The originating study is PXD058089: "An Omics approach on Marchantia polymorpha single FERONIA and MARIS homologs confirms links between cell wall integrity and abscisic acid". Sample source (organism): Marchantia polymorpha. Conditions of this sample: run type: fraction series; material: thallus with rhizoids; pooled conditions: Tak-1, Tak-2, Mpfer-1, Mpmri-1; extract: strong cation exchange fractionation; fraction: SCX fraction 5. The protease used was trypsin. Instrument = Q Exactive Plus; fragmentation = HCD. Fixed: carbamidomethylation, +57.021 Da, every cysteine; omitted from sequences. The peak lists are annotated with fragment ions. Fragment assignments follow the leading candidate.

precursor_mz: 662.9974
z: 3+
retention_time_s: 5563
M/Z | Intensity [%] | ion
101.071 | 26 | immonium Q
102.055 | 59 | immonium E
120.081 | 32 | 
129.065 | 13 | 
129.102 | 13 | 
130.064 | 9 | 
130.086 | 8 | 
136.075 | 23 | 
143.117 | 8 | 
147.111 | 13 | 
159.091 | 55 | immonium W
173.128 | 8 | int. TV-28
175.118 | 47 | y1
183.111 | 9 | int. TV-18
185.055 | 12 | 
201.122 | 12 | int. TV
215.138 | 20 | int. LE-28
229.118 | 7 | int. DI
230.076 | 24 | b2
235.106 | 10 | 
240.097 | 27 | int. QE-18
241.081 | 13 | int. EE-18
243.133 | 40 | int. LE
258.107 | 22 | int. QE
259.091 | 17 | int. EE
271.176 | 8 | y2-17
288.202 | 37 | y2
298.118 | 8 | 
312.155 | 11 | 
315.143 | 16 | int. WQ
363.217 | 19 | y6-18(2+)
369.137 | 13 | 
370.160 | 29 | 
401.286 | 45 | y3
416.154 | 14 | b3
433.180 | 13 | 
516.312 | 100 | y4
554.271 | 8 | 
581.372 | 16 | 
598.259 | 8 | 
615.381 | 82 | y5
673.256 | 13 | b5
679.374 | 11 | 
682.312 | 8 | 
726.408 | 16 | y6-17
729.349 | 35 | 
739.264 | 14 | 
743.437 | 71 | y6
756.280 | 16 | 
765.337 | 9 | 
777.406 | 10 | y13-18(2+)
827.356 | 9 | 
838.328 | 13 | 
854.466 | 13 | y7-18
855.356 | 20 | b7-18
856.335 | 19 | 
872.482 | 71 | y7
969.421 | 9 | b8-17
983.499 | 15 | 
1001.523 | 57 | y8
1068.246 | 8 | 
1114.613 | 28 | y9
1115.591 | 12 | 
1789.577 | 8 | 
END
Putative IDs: {"DNWQETVLEEQVDILR": "99%"}
Modifications: none
Error: +0.5 ppm
Intensity explained: 71%
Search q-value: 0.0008
Species: Marchantia polymorpha
Measured neutral mass: 1985.970 Da
Residues the ladder does not order: D1-N2, Q4-E5, T6-V7